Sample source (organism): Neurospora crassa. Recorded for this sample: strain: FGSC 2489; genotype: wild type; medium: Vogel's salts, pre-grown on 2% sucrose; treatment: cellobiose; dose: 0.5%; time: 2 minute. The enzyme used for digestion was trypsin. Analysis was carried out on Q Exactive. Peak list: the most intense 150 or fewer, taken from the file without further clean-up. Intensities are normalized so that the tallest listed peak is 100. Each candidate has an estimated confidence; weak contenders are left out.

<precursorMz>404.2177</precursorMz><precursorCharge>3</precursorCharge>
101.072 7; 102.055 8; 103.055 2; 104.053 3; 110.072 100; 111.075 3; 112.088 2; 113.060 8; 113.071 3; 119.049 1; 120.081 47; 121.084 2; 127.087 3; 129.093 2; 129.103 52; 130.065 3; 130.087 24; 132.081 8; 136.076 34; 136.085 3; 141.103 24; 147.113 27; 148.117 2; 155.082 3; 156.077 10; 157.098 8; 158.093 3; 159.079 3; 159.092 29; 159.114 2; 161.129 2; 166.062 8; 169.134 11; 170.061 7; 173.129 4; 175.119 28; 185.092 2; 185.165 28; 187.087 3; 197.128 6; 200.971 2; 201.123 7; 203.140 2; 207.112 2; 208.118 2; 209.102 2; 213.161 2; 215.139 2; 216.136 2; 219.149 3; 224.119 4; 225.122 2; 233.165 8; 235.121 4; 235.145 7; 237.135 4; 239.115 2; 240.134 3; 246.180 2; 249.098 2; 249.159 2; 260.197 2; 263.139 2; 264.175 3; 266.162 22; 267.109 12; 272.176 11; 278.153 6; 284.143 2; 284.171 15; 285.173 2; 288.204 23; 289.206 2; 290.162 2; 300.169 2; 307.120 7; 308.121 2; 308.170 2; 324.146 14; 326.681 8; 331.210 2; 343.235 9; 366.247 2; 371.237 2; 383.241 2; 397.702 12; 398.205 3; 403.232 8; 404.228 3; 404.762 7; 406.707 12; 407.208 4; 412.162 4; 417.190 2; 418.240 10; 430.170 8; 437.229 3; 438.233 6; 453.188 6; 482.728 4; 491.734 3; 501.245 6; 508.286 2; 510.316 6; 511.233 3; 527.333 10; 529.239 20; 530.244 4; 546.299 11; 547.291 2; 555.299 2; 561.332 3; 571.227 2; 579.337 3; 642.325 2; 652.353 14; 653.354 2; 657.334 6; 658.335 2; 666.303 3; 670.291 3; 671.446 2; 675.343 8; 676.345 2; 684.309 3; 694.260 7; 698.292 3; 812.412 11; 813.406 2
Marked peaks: y_1 +K at 147.113; y_2 +H at 284.171; y_3 +V at 383.241; y_4 +Y at 546.299; y_5 +E at 675.343; y_6 +H at 812.412; y_6++ at 406.707; b_2 +VL at 213.161; y_1-H2O at 129.103; y_1-NH3 at 130.087; y_2-H2O at 266.162; y_5-H2O at 657.334; y_6-H2O++ at 397.702; y_8-H2O++ at 547.291; a_2 at 185.165; a_3 at 371.237; int HEY-H2O at 412.162; int HEY at 430.170; int LWH at 437.229; int WHE at 453.188; int HEYV at 529.239; Imm-E at 102.055; Imm-H at 110.072; Imm-Y at 136.076; Imm-W at 159.092; Imm-H isotope at 111.075; y_1 isotope at 148.117; y_2 isotope at 285.173; y_6-H2O++ isotope at 398.205; y_6++ isotope at 407.208; int HEYV isotope at 530.244; y_5-H2O isotope at 658.335; y_5 isotope at 676.345
Putative peptide: VLWHEYVHK, probability 99%
Modified residues: none
Theoretical neutral mass: 1209.6295 Da
Matched intensity: 48%
Species: Neurospora crassa
Stretches of unproven order: V1-L2